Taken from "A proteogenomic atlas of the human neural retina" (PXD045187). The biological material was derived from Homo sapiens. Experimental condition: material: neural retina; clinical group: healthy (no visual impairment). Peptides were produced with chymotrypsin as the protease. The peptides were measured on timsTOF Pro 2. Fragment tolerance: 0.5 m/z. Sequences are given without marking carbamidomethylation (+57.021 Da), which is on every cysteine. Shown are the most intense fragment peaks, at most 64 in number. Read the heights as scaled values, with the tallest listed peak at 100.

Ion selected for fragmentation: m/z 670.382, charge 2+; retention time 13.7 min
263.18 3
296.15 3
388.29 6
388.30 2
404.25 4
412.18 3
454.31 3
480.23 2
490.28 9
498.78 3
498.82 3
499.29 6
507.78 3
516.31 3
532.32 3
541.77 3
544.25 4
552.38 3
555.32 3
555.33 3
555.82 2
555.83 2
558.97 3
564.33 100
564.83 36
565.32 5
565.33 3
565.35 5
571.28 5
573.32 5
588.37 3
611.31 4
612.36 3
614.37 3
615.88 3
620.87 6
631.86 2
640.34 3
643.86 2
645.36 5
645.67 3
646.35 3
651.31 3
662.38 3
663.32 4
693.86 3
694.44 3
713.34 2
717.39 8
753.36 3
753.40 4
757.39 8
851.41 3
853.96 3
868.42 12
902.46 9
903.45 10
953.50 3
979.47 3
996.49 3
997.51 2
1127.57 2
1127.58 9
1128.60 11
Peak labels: 388.29 y3 +QKL | 717.39 y6 +AEE | 902.46 y8 +NA | 1127.58 y10 +PK | 564.33 y10(2+) | 552.38 b5 | 694.44 b7 +AA | 499.29 y4-18
Shortlist:
* VIPKNAAEEQKL, 99%
Monoisotopic mass: 1338.7507 Da | Bond coverage: 6 of 11 | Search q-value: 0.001 | Protein: PRKR-interacting protein 1 (PRKRIP1, Q9H875) | Protein positions: 22-33 | Species: Homo sapiens | Precursor neutral mass: 1338.749 Da